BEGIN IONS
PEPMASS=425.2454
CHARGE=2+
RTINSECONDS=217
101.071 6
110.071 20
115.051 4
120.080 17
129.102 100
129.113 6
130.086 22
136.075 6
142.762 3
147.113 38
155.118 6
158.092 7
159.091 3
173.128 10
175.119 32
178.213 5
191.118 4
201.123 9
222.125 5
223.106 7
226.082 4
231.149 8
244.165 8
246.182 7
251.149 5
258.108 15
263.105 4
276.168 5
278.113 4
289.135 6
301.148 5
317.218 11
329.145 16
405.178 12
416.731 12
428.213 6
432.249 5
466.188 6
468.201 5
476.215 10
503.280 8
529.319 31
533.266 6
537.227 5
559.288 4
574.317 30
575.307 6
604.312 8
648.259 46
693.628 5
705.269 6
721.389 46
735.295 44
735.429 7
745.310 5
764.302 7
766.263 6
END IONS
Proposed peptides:
- KFAADAVK (confidence 0.99)
PTMs: none | Monoisotopic mass: 848.4756 Da | Error: +0.8 ppm | Matched intensity: 49% | Neutral mass: 848.476 Da | Residues the ladder does not order: none
Ions assigned:
m/z 147.11: y1
m/z 246.18: y2
m/z 317.22: y3
m/z 432.25: y4
m/z 503.28: y5
m/z 574.32: y6
m/z 721.39: y7
m/z 276.17: b2
m/z 533.27: b5
m/z 604.31: b6
m/z 129.10: y1-H2O
m/z 130.09: y1-NH3
m/z 416.73: parent-NH3++
m/z 258.11: int(AAD)
m/z 329.15: int(AADA)
m/z 405.18: int(FAAD)
m/z 120.08: imm. F

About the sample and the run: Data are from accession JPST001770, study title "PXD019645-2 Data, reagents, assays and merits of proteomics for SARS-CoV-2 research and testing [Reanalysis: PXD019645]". Digestion enzyme: trypsin. Measurements were performed with Orbitrap Fusion Lumos as the instrument.